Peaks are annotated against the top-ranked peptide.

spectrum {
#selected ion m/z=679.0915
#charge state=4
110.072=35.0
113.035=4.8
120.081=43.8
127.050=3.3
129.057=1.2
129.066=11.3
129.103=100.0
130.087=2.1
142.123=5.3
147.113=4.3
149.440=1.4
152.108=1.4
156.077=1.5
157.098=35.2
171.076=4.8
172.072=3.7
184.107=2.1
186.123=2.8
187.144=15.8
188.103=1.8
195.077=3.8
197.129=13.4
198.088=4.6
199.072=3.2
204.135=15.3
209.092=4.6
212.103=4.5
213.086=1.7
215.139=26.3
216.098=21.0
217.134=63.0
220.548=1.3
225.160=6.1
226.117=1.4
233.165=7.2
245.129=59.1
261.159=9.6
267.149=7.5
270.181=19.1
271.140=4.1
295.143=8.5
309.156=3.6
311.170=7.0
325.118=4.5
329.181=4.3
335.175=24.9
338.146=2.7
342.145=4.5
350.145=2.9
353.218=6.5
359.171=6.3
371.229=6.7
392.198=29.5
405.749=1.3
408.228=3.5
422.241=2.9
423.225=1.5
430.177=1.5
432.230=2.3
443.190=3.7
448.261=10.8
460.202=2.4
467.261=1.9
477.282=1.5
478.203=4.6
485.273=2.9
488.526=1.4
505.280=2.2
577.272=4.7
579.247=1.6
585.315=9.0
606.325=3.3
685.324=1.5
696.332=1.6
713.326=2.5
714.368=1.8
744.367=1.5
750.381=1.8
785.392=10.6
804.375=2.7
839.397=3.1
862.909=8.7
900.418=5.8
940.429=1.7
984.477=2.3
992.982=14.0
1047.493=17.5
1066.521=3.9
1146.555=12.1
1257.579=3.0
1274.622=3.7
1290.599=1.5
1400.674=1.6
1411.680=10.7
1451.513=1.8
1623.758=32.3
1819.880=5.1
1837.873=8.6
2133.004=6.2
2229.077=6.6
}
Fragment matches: 147.113 (y1 +K) | 204.135 (y2 +G) | 335.175 (y3 +M) | 448.261 (y4 +L) | 585.315 (y5 +H) | 714.368 (y6 +E) | 785.392 (y7 +A) | 900.418 (y8 +D) | 1047.493 (y9 +F) | 1146.555 (y10 +V) | 1274.622 (y11 +Q) | 1411.680 (y12 +H) | 1623.758 (y14 +PD) | 862.909 (y15^2 +T) | 1837.873 (y16 +L) | 992.982 (y17^2 +F) | 1066.521 (y18^2 +F) | 2229.077 (y19 +P) | 157.098 (b2 +GV) | 270.181 (b3 +I) | 371.229 (b4 +T) | 485.273 (b5 +N) | 130.087 (y1-NH3) | 186.123 (y2-H2O) | 1257.579 (y11-NH3) | 1819.880 (y16-H2O) | 984.477 (y17-NH3^2) | 353.218 (b4-H2O) | 467.261 (b5-H2O) | 129.103 (a2) | 184.107 (internal NP-CO) | 187.144 (internal IT-CO) | 188.103 (internal TN-CO) | 197.129 (internal IT-H2O) | 198.088 (internal TN-H2O) | 212.103 (internal NP) | 213.086 (internal PD) | 215.139 (internal IT) | 216.098 (internal TN) | 217.134 (internal PF-CO) | 233.165 (internal FL-CO) | 245.129 (internal PF) | 261.159 (internal FL) | 267.149 (internal FF-CO) | 295.143 (internal FF) | 311.170 (internal ITN-H2O) | 329.181 (internal ITN) | 338.146 (internal AEH) | 350.145 (internal PDH) | 359.171 (internal NPF) | 392.198 (internal PFF) | 408.228 (internal FFL) | 478.203 (internal PDHQ) | 505.280 (internal PFFL) | 577.272 (internal PDHQV) | 606.325 (internal PFFLT) | 110.072 (imm(H)) | 120.081 (imm(F))
Best candidate: GVITNPFFLTPDHQVFDAEHLMGK
Reliability: almost certain, 99%
Runners-up: none close
Precursor error: -0.0 ppm
Share of listed intensity explained: 86%
Backbone bonds with an ion: 21 of 23
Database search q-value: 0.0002
Protein's organism: Bacillus subtilis

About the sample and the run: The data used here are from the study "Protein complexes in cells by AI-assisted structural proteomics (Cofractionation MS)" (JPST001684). Organism(s): Bacillus subtilis subsp. subtilis str. 168. Sample conditions: strain: 168. Proteolysis was carried out with trypsin. Analysis was carried out on Q Exactive.